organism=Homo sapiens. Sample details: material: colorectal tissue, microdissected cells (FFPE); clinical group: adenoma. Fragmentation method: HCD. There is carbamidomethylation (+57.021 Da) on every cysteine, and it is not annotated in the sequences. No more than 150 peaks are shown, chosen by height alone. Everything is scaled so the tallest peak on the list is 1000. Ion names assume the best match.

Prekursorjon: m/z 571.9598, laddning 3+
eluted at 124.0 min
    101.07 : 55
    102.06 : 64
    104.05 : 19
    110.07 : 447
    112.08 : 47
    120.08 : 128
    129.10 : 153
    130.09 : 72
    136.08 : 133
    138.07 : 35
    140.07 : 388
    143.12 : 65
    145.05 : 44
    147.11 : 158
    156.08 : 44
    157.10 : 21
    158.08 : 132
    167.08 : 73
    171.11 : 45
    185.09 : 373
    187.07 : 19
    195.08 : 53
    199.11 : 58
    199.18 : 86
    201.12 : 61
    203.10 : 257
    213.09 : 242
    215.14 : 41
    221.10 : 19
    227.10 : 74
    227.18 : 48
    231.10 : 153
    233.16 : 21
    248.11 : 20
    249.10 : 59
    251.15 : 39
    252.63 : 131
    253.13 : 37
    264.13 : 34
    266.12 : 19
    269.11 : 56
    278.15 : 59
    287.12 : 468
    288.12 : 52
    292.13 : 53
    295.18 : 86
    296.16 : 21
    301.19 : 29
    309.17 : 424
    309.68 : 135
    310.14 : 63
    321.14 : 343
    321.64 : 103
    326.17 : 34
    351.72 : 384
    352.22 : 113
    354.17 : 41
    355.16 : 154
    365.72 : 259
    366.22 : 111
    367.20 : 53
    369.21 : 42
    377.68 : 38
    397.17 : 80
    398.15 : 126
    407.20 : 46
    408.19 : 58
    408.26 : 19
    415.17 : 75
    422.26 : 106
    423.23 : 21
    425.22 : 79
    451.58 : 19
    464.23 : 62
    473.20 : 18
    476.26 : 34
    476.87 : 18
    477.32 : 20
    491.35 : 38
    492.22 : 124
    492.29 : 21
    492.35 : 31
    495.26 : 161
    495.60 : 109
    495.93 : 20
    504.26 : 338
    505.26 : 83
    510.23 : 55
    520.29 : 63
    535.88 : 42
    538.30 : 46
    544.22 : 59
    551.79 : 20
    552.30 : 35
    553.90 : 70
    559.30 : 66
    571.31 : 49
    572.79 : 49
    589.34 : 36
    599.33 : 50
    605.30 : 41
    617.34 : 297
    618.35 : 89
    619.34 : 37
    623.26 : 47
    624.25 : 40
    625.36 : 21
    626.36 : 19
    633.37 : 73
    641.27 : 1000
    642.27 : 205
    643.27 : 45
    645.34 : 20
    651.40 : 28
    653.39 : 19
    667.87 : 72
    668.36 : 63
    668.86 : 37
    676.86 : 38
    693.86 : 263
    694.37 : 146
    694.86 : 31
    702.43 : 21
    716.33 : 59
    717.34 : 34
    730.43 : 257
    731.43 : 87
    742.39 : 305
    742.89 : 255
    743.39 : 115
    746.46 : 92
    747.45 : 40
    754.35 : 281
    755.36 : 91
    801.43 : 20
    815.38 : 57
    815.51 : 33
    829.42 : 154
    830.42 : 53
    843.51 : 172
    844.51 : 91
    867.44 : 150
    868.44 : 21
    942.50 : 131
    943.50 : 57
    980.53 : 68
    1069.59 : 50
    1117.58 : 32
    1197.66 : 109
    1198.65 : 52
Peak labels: 287.12 -> y_2 +HM; 415.17 -> y_3 +Q; 544.22 -> y_4 +E; 641.27 -> y_5 +P; 321.14 -> y_5^2; 754.35 -> y_6 +L; 377.68 -> y_6^2; 867.44 -> y_7 +I; 980.53 -> y_8 +L; 1117.58 -> y_9 +H; 559.30 -> y_9^2; 645.34 -> y_11^2 +TA; 693.86 -> y_12^2 +P; 742.39 -> y_13^2 +P; 495.26 -> y_13^3; 231.10 -> b_2 +ET; 269.11 -> y_2-H2O; 397.17 -> y_3-H2O; 398.15 -> y_3-NH3; 623.26 -> y_5-H2O; 624.25 -> y_5-NH3; 425.22 -> y_7-H2O^2; 213.09 -> b_2-H2O; 310.14 -> b_3-H2O; 716.33 -> b_7-H2O; 829.42 -> b_8-H2O; 942.50 -> b_9-H2O; 102.06 -> a_1; 203.10 -> a_2; 171.11 -> internal TP-CO; 199.11 -> internal TP; 199.18 -> internal LI-CO; 227.10 -> internal PE; 227.18 -> internal LI; 251.15 -> internal HL; 266.12 -> internal QH; 278.15 -> internal TPP-H2O; 296.16 -> internal TPP; 355.16 -> internal PEQ; 367.20 -> internal PPTA; 407.20 -> internal PTAH; 477.32 -> internal HLIL; 492.22 -> internal PEQH; 504.26 -> internal PPTAH; 617.34 -> internal PPTAHL; 633.37 -> internal PTAHLI; 101.07 -> immonium Q; 104.05 -> immonium M; 110.07 -> immonium H; 288.12 -> y_2 13C; 321.64 -> y_5^2 13C; 495.60 -> y_13^3 13C; 495.93 -> y_13^3 13C2; 505.26 -> internal PPTAH 13C; 618.35 -> internal PPTAHL 13C; 642.27 -> y_5 13C; 643.27 -> y_5 13C2; 694.37 -> y_12^2 13C; 694.86 -> y_12^2 13C2; 717.34 -> b_7-H2O 13C; 742.89 -> y_13^2 13C; 743.39 -> y_13^2 13C2; 755.36 -> y_6 13C; 830.42 -> b_8-H2O 13C; 868.44 -> y_7 13C; 943.50 -> b_9-H2O 13C
Sequence: ETPPTAHLILPEQHM
ID confidence: 99%
Could also be: none
PTMs: none; Chemical formula: C76H120N20O23S; Bond coverage: 11 of 14; Protein: Ankyrin repeat and KH domain-containing protein 1 (ANKHD1, Q8IWZ3); Taxon: Homo sapiens; Observed mass: 1712.858 Da; Residues whose order the peaks leave open: E1-T2, T5-A6, H14-M15